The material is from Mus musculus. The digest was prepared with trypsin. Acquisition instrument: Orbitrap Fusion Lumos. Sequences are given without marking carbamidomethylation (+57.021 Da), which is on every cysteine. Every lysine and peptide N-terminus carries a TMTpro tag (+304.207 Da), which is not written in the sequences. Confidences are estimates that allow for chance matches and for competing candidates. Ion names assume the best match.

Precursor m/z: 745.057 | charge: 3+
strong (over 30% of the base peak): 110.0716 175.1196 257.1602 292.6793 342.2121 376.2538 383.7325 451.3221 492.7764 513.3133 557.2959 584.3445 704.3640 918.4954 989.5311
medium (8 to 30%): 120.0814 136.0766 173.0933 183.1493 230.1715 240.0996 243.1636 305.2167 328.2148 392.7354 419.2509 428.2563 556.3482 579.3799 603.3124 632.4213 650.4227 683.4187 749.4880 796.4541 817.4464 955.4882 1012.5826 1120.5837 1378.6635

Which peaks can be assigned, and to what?
| m/z | ion |
|---|---|
| 175.1196 | y1 |
| 603.3124 | y5 |
| 704.3640 | y6 |
| 817.4464 | y7 |
| 918.4954 | y8 |
| 989.5311 | y9 |
| 1378.6635 | y12 |
| 376.2538 | b1 |
| 513.3133 | b2 |
| 257.1602 | b2(2+) |
| 584.3445 | b3 |
| 292.6793 | b3(2+) |
| 683.4187 | b4 |
| 342.2121 | b4(2+) |
| 392.7354 | b5(2+) |
| 428.2563 | b6(2+) |
| 492.7764 | b7(2+) |
| 557.2959 | b8(2+) |
| 383.7325 | b5-H2O(2+) |
| 419.2509 | b6-H2O(2+) |
| 173.0933 | int. TA |
| 110.0716 | imm(H) |
| 305.2167 | cleaved tag |

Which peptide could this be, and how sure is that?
{"AHAVTAEEMATLTGELER": "99%"}